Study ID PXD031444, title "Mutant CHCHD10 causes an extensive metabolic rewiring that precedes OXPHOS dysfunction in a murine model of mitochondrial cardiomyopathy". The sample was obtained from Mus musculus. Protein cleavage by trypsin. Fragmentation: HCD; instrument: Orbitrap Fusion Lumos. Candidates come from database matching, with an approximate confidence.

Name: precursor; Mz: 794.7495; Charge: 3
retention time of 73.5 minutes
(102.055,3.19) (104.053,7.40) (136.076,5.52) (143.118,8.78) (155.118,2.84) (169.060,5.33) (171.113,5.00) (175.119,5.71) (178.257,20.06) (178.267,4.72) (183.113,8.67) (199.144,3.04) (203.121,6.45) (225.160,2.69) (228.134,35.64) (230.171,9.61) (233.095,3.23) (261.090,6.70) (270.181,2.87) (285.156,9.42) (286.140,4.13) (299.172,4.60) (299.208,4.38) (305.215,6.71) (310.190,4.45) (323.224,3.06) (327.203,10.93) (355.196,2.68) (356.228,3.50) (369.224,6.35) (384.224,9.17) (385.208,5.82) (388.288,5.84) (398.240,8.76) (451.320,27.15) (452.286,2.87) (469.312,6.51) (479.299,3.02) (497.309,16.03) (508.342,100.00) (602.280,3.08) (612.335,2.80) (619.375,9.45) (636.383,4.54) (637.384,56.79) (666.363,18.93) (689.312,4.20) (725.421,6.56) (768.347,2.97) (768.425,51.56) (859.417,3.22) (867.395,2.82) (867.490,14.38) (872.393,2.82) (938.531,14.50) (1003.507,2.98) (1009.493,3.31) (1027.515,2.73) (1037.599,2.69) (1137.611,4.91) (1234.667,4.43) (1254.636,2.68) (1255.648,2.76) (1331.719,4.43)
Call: GAVVGIDLGTTNSC(+57.02)VAVMEGK(+304.21), probability 0.99
Modifications: carbamidomethylation on C14 and a TMTpro tag on K21
Error: +0.5 ppm
Backbone bonds with an ion: 13 of 20
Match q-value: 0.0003
Peak assignments: y2 = 508.342, y3 = 637.384, y4 = 768.425, b3 = 228.134, y1 = 451.320, b6 = 497.309, y6 = 938.531, y5 = 867.490, b4 = 327.203, y3-H2O = 619.375, b5 = 384.224, int. AV-CO = 143.118, imm. M = 104.053, whole tag = 305.215, int. ME = 261.090, b8 = 725.421, a6 = 469.312, int. VGID = 385.208, int. AV = 171.113, y3-H2O 2+ = 310.190, a4 = 299.208, int. GID = 286.140, a5 = 356.228, int. ME-CO = 233.095, imm. E = 102.055, int. VV = 199.144, b6-H2O = 479.299, int. AVV = 270.181, b7 = 612.335, y7 = 1037.599